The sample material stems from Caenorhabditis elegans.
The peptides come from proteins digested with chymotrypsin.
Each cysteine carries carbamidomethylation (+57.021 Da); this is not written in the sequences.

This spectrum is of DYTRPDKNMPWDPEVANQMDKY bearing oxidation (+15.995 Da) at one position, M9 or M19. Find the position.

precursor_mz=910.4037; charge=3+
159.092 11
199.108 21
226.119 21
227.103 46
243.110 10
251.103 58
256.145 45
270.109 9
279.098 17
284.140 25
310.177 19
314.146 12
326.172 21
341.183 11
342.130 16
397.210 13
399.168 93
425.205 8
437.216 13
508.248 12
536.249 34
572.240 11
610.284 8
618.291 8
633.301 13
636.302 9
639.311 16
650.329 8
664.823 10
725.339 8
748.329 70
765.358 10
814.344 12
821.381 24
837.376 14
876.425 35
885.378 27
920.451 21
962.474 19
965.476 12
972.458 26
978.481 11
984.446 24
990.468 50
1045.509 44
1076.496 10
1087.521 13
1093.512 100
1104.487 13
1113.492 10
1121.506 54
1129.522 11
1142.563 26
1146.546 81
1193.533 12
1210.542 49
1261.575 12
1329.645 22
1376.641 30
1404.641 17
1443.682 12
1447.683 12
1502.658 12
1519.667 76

The modification sits at M19, so the peptide is DYTRPDKNMPWDPEVANQM[+15.9949]DKY. The signal assigned to b9 at 1121.506, y10 at 1210.542 and b12 at 1519.667 is compatible with M19 and not with M9.

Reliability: 99%
Annotated peaks:
* 159.092 = immonium W
* 199.108 = int. PE-CO
* 227.103 = int. PE
* 243.110 = int. NQ
* 251.103 = a2
* 256.145 = int. PW-CO
* 279.098 = b2
* 284.140 = int. PW
* 310.177 = y2
* 314.146 = int. ANQ
* 326.172 = int. PEV
* 341.183 = int. PDK
* 342.130 = int. DPE
* 397.210 = int. PEVA
* 399.168 = int. PWD
* 425.205 = y3
* 536.249 = b4
* 572.240 = y4
* 633.301 = b5
* 636.302 = y5-CH4SO
* 639.311 = int. PEVANQ
* 748.329 = b6
* 814.344 = y6
* 821.381 = y7-CH4SO
* 876.425 = b7
* 885.378 = y7
* 920.451 = y8-CH4SO
* 962.474 = a8
* 972.458 = b8-H2O
* 984.446 = y8
* 990.468 = b8
* 1093.512 = a9
* 1104.487 = b9-NH3
* 1113.492 = y9
* 1121.506 = b9
* 1146.546 = y10-CH4SO
* 1210.542 = y10
* 1261.575 = y11-CH4SO
* 1376.641 = a11
* 1404.641 = b11
* 1519.667 = b12